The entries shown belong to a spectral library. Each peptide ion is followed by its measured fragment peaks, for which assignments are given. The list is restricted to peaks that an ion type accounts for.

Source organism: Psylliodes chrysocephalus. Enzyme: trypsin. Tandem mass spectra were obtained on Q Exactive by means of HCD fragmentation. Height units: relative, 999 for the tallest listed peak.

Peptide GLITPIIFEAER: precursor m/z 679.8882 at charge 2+
120.081:35[imm. F]  143.118:159[a(2)]  171.113:173[b(2)]  175.119:88[y(1)]  183.149:133[internal PI-CO]  187.144:60[internal IT-CO]  211.144:118[internal PI]  215.139:268[internal IT]  249.124:29[internal FE-CO]  277.118:26[internal FE]
284.197:247[b(3)]  312.192:46[internal ITP]  324.227:40[internal PII]  367.233:49[b(4)-H2O]  375.198:53[y(3)]  385.244:239[b(4)]  487.768:238[y(8)++]  504.241:46[y(4)]  538.291:73[y(9)++]  585.826:33[y(10)-H2O++]
651.310:196[y(5)]  764.393:240[y(6)]  877.478:99[y(7)]  974.530:999[y(8)]  1075.578:266[y(9)]  1188.660:52[y(10)]
Probability correct: 0.99

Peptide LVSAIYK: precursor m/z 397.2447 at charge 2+
72.081:559[imm. V]  84.081:70[imm. K-NH3]  86.097:999[imm. L/I]  129.102:99[y(1)-H2O]  130.087:60[y(1)-NH3]  136.076:206[imm. Y]  147.113:119[y(1)]  159.113:42[internal VS-CO]  185.165:850[a(2)]  187.107:38[internal VS]
213.160:177[b(2)]  272.160:138[internal SAI]  292.166:20[y(2)-H2O]  310.176:221[y(2)]  423.259:44[y(3)]  581.329:291[y(5)]  680.395:62[y(6)]
Probability correct: 0.98

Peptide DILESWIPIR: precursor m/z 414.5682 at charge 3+
86.097:472[imm. L/I]  102.055:91[imm. E]  159.092:91[imm. W]  175.119:207[y(1)]  183.149:64[internal IP-CO]  193.132:227[y(3)++]  201.123:420[a(2)]  211.145:30[internal IP]  215.139:66[internal LE-CO]  229.118:166[b(2)]
243.134:114[internal LE]  271.176:28[y(2)-NH3]  274.118:54[internal SW]  288.203:72[y(2)]  312.156:47[internal LES-H2O]  330.167:54[internal LES]  342.206:68[b(3)]  367.245:37[y(3)-H2O]  368.231:58[y(3)-NH3]  385.255:999[y(3)]
471.246:44[b(4)]  498.337:67[y(4)]  540.266:49[b(5)-H2O]  558.276:32[b(5)]  771.450:61[y(6)]
Probability correct: 0.99

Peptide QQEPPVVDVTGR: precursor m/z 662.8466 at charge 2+
101.071:56[a(1)]  102.055:112[imm. E]  175.119:87[y(1)]  239.114:188[b(2)-H2O]  240.098:369[b(2)-NH3]  257.124:163[b(2)]  294.181:409[internal PPV]  368.156:292[b(3)-H2O]  369.139:97[b(3)-NH3]  386.166:126[b(3)]
393.249:264[internal PPVV]  421.740:131[y(8)++]  432.256:125[y(4)]  470.266:999[y(9)++]  547.283:122[y(5)]  646.352:207[y(6)]  653.841:650[prec-H2O++]  842.475:245[y(8)]  939.526:769[y(9)]  1068.569:202[y(10)]
Probability correct: 0.99